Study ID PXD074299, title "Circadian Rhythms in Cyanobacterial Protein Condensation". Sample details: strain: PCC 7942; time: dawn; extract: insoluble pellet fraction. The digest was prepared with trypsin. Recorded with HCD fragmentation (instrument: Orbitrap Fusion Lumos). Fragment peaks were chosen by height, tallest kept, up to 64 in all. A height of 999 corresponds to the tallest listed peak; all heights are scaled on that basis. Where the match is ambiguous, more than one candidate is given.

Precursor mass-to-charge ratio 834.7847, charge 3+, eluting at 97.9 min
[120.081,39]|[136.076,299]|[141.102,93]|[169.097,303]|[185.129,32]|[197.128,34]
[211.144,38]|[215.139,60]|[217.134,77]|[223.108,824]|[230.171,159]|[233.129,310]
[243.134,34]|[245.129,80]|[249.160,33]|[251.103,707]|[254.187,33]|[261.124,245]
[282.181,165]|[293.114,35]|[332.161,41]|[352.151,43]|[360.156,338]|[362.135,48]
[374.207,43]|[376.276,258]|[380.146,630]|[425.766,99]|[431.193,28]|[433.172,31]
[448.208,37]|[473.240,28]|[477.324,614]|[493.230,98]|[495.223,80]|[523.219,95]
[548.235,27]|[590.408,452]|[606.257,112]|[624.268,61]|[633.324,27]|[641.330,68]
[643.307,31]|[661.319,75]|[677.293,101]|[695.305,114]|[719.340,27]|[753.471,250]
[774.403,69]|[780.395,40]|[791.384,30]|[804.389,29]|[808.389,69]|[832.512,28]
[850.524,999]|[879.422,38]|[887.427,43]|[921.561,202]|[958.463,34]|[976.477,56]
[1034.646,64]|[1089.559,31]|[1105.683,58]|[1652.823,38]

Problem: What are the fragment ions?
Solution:
y1 +K[TMT6plex]	376.276
y2 +T	477.324
y3 +I	590.408
y4 +Y	753.471
y5 +P	850.524
y5(2+)	425.766
y6 +A	921.561
y7 +L	1034.646
y8 +A	1105.683
b2 +SY	251.103
b3 +E	380.146
b4 +L	493.230
b6 +PA	661.319
b7 +L	774.403
b15	1652.823
y5-H2O	832.512
b3-H2O	362.135
b6-H2O	643.307
a2	223.108
a3	352.151
a6	633.324
int(PA-CO)	141.102
int(PA)	169.097
int(AL)	185.129
int(IT-H2O)	197.128
int(LP)	211.144
int(IT)	215.139
int(PF-CO)	217.134
int(PY-CO)	233.129
int(EL)	243.134
int(PF)	245.129
int(PY)	261.124
int(LPA)	282.181
int(YE)	293.114
int(APY)	332.161
int(PFD)	360.156
int(PYI)	374.207
int(LPFD)	473.240
int(PFDY)	523.219
int(PFDYT)	624.268
int(PALPFD)	641.330
int(PFDYTA)	695.305
F immonium	120.081
Y immonium	136.076
intact tag	230.171

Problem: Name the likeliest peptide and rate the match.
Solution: SYELPALPFDYTALAPYITK[TMT6plex]
Posterior probability: 99%
Lower-ranked matches: nothing close

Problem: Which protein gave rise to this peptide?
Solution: Superoxide dismutase [Fe] (sodB, P18655), residues 2 to 21 (shared; other genes: 1).

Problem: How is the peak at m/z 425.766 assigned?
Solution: The peak at m/z 425.766 is assigned to y5(2+), which represents the last 5 residues (PYITK), charge 2+.

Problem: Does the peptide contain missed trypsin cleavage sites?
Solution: No missed cleavages.